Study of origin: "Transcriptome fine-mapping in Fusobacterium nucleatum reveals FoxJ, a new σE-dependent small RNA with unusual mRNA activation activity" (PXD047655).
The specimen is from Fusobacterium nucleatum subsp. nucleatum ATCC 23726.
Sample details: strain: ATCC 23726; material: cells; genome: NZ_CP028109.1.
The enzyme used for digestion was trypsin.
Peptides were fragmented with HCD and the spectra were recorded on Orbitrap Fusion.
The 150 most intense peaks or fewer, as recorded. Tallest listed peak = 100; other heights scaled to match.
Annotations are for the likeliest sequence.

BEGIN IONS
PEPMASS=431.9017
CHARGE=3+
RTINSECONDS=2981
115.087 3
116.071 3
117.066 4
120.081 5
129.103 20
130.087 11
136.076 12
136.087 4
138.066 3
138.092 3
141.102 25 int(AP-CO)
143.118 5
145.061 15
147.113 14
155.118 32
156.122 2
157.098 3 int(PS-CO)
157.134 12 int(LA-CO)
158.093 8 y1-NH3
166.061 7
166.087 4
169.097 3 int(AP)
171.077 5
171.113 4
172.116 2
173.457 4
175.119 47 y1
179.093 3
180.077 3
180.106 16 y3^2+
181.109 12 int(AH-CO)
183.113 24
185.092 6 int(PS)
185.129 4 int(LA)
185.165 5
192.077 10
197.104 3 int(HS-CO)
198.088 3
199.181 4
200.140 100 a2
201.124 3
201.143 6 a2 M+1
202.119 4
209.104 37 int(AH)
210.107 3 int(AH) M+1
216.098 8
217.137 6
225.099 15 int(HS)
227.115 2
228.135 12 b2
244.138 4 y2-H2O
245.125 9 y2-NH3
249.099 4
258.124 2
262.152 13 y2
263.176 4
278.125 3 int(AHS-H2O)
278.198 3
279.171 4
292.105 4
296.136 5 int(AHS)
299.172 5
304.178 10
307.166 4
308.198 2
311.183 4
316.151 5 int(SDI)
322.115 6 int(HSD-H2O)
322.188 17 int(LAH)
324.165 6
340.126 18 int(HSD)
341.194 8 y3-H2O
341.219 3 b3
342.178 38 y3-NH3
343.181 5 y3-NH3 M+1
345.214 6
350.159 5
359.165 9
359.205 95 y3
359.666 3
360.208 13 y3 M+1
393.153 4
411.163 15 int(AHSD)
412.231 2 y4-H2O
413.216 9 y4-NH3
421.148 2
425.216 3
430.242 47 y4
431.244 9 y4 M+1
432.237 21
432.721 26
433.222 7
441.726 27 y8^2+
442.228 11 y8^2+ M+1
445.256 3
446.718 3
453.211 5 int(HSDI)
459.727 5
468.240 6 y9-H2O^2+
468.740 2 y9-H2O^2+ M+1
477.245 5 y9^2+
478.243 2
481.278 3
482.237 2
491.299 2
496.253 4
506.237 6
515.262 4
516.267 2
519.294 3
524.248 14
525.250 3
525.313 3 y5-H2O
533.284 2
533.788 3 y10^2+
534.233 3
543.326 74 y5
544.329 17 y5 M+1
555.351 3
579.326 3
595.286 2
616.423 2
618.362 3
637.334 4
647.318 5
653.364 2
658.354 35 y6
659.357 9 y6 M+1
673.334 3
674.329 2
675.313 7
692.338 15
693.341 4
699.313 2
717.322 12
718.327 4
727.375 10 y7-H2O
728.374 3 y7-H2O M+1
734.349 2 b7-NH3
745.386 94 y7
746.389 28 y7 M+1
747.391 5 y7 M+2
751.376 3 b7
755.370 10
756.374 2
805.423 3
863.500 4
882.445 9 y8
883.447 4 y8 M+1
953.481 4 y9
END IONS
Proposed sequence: NILAHSDIAPSR
ID confidence: 99%
Other contenders: nothing close
Modifications: none | Molecular formula: C55H92N18O18 | Calculated monoisotopic mass: 1292.6837 Da | Explained intensity: 65% | Bonds covered: 10 of 11 | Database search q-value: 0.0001 | Order taken from the database: N1-I2